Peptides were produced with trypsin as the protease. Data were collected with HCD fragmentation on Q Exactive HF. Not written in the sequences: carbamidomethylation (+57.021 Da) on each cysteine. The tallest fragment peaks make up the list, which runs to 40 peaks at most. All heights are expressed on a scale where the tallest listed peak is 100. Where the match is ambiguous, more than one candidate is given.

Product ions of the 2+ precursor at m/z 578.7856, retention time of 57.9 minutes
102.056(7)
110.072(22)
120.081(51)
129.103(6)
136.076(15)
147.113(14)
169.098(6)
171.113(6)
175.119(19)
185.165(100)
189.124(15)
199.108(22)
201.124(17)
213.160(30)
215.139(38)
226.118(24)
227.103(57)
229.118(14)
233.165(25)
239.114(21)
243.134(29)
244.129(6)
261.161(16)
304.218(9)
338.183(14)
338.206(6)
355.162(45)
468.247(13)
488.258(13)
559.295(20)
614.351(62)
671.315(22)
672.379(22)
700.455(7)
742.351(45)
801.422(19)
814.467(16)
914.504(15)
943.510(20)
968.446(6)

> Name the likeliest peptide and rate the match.
THVADFAPEVA, 0.99

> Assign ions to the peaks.
102.056: E immonium, 110.072: H immonium, 120.081: F immonium, 171.113: y2-H2O, 189.124: y2, 239.114: b2, 338.183: b3, 468.247: y5-H2O, 671.315: b6, 742.351: b7, 968.446: b9

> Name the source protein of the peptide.
Bifunctional glutamate/proline--tRNA ligase (EPRS1, P07814), residues 1092 to 1102.

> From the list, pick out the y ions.
y2.

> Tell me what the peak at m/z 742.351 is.
The annotation at m/z 742.351 is b7, which stands for the first 7 residues (THVADFA), charge 1+.